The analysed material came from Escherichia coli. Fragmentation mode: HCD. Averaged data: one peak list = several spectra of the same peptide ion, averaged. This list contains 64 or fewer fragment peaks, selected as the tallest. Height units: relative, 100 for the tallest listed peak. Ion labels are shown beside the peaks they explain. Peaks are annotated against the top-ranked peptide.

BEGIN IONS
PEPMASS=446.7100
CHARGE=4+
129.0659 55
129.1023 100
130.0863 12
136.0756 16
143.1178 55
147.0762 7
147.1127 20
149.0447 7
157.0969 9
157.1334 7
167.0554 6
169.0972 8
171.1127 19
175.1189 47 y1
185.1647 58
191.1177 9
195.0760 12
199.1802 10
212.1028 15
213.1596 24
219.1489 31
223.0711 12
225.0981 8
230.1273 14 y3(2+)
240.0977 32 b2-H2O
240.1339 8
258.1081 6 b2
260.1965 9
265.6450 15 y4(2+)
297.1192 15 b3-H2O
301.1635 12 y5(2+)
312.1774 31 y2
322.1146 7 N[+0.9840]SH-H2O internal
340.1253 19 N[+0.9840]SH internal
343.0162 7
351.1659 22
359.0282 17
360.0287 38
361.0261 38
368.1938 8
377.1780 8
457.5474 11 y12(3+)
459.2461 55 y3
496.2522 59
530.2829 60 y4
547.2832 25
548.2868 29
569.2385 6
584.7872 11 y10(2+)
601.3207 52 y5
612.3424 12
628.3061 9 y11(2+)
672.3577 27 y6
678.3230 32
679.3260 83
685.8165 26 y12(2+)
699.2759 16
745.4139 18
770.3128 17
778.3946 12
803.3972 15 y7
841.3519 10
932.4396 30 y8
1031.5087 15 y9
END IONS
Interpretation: EQGVN[+0.9840]SHVEMAAAFHR
Probability correct: 99%
Not ruled out: nothing close
Molecular formula: C75H114N24O25S
Theoretical neutral mass: 1782.8108 Da
Matched intensity: 34%
Bonds covered: 13 of 15
Protein: Phosphoribosylformylglycinamidine synthase (purL, P15254)
Residues: 1047-1062
Taxon: Escherichia coli